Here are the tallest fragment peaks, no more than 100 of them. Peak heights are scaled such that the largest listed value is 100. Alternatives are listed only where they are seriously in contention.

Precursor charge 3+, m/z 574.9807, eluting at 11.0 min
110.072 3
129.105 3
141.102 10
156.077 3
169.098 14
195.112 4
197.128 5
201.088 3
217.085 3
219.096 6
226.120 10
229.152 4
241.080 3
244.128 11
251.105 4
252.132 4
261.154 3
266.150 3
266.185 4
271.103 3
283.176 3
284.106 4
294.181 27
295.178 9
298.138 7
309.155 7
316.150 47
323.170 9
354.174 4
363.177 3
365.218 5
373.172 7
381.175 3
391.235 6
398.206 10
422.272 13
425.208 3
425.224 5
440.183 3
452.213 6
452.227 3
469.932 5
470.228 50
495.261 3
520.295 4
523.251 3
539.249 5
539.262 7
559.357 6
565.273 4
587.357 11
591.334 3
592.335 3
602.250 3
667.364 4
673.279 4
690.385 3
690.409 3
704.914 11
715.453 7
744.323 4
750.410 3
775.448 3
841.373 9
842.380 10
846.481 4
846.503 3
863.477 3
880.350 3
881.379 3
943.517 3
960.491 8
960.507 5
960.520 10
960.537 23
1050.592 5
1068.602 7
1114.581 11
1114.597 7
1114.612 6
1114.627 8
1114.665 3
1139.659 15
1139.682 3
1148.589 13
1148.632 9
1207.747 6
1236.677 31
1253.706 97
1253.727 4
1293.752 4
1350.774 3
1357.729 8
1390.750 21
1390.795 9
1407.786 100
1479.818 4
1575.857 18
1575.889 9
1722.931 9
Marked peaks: 141.102 internal PA-CO, 169.098 internal PA, 195.112 b(2), 197.128 internal PV, 201.088 y(2)-H2O, 219.096 y(2), 226.120 internal PGA, 266.185 a(3), 283.176 internal KPG, 294.181 b(3), 298.138 y(3)-H2O, 316.150 y(3), 323.170 internal PGPA, 373.172 y(4), 391.235 b(4), 452.213 y(5)-H2O, 470.228 y(5), 559.357 a(6), 587.357 b(6), 667.364 b(15)-NH3(2+), 715.453 b(7), 1050.592 b(12)-H2O, 1068.602 b(12), 1139.659 b(13), 1236.677 b(14)-NH3, 1253.706 b(14), 1350.774 b(15), 1390.750 b(16)-NH3, 1407.786 b(16), 1575.857 b(18), 1722.931 parent
Best candidate: PPVPPVKPGAGAANPGPAE - 99%
Chemical formula: C78H123N21O23
Theoretical neutral mass: 1721.9101 Da
Error: +5.9 ppm
Matched intensity: 60%
Bond coverage: 12 of 18
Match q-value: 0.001
From protein: Disintegrin and metalloproteinase domain-containing protein 8 (ADAM8, P78325)
Residues: 781-799
Residues whose order the peaks leave open: P5-V6, P8-A12

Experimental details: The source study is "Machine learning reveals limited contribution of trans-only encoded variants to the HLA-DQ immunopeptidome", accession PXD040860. Organism: Homo sapiens. HLA-DQ affinity purification with SPVL3 antibody from cell pellets, acid elution, offline C18 RP-HPLC fractionation at pH 2 (2-min fractions), with iRT peptides added; nanoLC C18 gradient, TripleTOF 5600, positive mode IDA with CID. The sample: run type: fraction series; strain: IHW09090; material: HLA-homozygous B lymphoblastoid cells; medium: RPMI with 15% fetal bovine serum and sodium pyruvate; extract: HLA-DQ-bound peptides (SPVL3 antibody affinity eluate); fraction: RP-HPLC fraction 17. There was no protease digestion in this experiment. MS instrument: TripleTOF 5600.